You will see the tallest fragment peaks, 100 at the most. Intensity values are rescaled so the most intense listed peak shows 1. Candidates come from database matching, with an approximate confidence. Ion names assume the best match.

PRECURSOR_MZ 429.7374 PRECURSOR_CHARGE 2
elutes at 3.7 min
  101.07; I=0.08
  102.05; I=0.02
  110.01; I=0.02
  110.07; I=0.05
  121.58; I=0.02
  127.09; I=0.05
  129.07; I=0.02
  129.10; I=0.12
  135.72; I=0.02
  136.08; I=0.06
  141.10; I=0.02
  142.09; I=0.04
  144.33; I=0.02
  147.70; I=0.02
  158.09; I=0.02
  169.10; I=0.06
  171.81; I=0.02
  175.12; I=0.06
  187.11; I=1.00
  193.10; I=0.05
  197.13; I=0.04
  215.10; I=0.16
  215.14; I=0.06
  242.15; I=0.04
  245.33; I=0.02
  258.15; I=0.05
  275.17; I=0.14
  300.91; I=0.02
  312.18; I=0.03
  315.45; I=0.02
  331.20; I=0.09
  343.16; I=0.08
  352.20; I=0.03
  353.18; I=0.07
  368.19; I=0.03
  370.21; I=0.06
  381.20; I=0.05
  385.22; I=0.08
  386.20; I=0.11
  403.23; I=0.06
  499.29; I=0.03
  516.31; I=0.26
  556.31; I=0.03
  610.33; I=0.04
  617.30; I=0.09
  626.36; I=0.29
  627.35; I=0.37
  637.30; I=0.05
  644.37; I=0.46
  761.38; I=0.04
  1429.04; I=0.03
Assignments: 275.17: y2 +QK; 403.23: y3 +Q; 516.31: y4 +L; 644.37: y5 +Q; 215.10: b2 +DV; 343.16: b3 +Q; 129.10: y1-H2O; 258.15: y2-NH3; 385.22: y3-H2O; 386.20: y3-NH3; 627.35: y5-NH3; 187.11: a2; 242.15: int. QL; 370.21: int. QLQ; 101.07: immonium Q
Proposed peptide: DVQLQQK
P(correct): 95%
Modified residues: none
Theoretical neutral mass: 857.4607 Da
Precursor error: -0.5 ppm
Bond coverage: 4 of 6
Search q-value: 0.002
Precursor neutral mass: 857.460 Da

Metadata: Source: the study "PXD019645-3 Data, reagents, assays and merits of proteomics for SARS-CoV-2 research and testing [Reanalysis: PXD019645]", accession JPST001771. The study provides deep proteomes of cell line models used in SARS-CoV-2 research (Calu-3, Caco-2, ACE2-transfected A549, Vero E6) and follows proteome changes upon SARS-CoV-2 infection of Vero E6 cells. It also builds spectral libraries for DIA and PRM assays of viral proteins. Experimental condition: material: cells. Proteins were subjected to digestion with trypsin. MS used: Orbitrap Fusion Lumos.